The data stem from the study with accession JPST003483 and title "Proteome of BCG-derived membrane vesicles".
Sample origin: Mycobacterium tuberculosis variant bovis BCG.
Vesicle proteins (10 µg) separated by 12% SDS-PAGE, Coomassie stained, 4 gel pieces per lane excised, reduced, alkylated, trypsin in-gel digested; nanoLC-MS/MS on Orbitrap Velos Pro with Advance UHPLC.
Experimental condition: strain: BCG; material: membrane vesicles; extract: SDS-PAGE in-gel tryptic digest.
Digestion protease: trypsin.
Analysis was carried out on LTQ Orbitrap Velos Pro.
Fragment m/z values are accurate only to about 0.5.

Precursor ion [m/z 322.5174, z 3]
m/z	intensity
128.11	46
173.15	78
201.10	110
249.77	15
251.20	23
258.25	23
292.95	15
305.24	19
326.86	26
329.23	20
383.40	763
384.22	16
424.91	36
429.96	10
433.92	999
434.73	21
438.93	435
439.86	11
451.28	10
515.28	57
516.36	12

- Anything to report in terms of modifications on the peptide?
  None to report.

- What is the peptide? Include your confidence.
  VTLHWGPR (0.99)

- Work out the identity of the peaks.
  515.28 -> y4, 258.25 -> y4 2+, 326.86 -> y5 2+ +H, 383.40 -> y6 2+ +L, 433.92 -> y7 2+ +T, 201.10 -> b2 +VT, 451.28 -> b4 +LH, 424.91 -> y7-H2O 2+, 173.15 -> a2, 516.36 -> y4 iso1

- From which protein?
  Hydrolase (cocE_1, A0A045ISS9), residues 542 to 549; number of other genes with the same peptide: 2.

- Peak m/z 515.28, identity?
  Ion y4 is the peak at m/z 515.28: the last 4 residues (WGPR), charge 1+.